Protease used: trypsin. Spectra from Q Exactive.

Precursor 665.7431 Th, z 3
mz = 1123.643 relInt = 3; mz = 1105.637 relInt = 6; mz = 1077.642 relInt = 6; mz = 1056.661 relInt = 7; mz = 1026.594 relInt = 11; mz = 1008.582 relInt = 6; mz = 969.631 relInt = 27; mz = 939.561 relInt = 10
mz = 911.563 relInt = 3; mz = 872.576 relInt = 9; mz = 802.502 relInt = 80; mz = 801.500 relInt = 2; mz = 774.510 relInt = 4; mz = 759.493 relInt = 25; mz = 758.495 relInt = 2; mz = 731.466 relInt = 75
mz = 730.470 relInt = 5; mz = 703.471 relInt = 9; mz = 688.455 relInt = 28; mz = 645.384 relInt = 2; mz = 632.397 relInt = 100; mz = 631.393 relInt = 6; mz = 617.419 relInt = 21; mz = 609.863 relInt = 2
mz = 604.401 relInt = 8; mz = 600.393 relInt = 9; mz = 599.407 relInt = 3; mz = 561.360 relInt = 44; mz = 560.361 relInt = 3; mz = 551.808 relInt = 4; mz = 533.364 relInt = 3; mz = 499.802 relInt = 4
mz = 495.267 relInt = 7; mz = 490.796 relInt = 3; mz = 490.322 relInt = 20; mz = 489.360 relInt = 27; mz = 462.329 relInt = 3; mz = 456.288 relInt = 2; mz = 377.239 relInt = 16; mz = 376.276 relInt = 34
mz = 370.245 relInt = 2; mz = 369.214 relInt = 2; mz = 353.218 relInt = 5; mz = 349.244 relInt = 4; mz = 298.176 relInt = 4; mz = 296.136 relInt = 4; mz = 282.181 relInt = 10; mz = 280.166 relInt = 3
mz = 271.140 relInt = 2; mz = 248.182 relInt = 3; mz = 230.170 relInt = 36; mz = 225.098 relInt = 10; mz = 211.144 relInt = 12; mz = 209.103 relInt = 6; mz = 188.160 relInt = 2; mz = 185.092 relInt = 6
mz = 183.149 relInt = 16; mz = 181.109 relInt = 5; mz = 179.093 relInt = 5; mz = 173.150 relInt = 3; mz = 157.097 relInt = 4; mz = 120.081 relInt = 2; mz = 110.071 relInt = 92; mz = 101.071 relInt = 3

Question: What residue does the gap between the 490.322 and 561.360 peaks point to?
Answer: Difference 71.038, in line with alanine (A) (residue mass 71.037).

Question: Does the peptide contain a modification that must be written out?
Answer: Yes. The peptide carries the following: a TMT 6/10/11-plex tag on the N-terminus and a TMT 6/10/11-plex tag on K15.

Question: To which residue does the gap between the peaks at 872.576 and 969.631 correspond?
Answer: Observed 97.055, residue mass 97.053, matched to proline (P).

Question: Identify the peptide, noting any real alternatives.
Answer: [TMT6plex]-FLAAVAHSPLAAQLK[TMT6plex] [confident, 99%]

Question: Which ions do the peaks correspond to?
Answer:
* 101.071 = immonium Q
* 110.071 = immonium H
* 120.081 = immonium F
* 157.097 = SP-CO internal
* 181.109 = AH-CO internal
* 183.149 = PL-CO internal
* 185.092 = SP internal
* 209.103 = AH internal
* 211.144 = PL internal
* 225.098 = HS internal
* 230.170 = tag ion
* 271.140 = AAQ internal
* 280.166 = SPL-H2O internal
* 282.181 = PLA internal
* 296.136 = AHS internal
* 298.176 = SPL internal
* 349.244 = a1
* 353.218 = PLAA internal
* 369.214 = SPLA internal
* 376.276 = y1
* 377.239 = b1
* 462.329 = a2
* 489.360 = y2
* 490.322 = b2
* 533.364 = a3
* 561.360 = b3
* 599.407 = y3-H2O
* 600.393 = y3-NH3
* 604.401 = a4
* 609.863 = b10-H2O++
* 617.419 = y3
* 632.397 = b4
* 645.384 = b11-H2O++
* 688.455 = y4
* 703.471 = a5
* 731.466 = b5
* 759.493 = y5
* 774.510 = a6
* 802.502 = b6
* 872.576 = y6
* 911.563 = a7
* 939.561 = b7
* 969.631 = y7
* 1008.582 = b8-H2O
* 1026.594 = b8
* 1056.661 = y8
* 1105.637 = b9-H2O
* 1123.643 = b9

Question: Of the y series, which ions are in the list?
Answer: y1, y2, y3, y4, y5, y6, y7 and y8.

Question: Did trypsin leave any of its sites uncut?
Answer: Count: 0.

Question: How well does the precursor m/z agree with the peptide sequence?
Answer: The m/z calculates to 665.7434, so the error is -0.4 ppm.

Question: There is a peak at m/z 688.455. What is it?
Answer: m/z 688.455 represents y4, namely the last 4 residues (AQLK), charge 1+.